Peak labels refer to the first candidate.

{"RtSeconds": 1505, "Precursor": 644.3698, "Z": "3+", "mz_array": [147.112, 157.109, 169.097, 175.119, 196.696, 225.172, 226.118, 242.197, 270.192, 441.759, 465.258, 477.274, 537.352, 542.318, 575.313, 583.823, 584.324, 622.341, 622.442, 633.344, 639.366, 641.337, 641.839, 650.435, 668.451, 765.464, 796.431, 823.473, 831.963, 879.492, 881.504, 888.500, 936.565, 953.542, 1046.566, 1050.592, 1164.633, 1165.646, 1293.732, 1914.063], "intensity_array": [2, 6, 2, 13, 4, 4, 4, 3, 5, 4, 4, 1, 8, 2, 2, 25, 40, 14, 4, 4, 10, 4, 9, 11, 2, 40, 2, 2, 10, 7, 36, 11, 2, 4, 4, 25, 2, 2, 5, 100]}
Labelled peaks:
m/z 157.109: y(1)-H2O
m/z 169.097: int. PA
m/z 175.119: y(1)
m/z 242.197: a(2)
m/z 270.192: b(2)
m/z 465.258: int. PPNR
m/z 537.352: b(5)
m/z 542.318: y(4)
m/z 575.313: y(10)-NH3²⁺
m/z 583.823: y(10)²⁺
m/z 622.341: y(5)-NH3
m/z 622.442: a(6)
m/z 639.366: y(5)
m/z 641.337: y(11)²⁺
m/z 650.435: b(6)
m/z 765.464: b(7)
m/z 879.492: y(16)-NH3²⁺
m/z 881.504: y(7)
m/z 1050.592: b(10)
m/z 1164.633: b(11)
m/z 1165.646: b(11) 13C
Assignment: RIPAVIN(+0.98)GLDNKPPNRR - firm, 99%
Explained intensity: 51%; Bond coverage: 9 of 16; Precursor neutral mass: 1930.088 Da; Stretches of unproven order: R1-I2, P3-V5, G8-D10, P14-R16

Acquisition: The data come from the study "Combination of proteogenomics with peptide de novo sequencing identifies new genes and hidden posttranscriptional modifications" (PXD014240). Organism: Sordaria macrospora. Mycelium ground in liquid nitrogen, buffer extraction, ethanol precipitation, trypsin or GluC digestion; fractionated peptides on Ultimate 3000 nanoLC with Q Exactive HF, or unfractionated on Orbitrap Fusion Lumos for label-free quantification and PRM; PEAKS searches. Sample conditions: strain: R19027 (wild type); genotype: wild type; genome: PRJNA391581; material: mycelium; time: 7 days; medium: BMM liquid medium; method: trypsin digestion, pH 8. Proteins were cut into peptides with trypsin.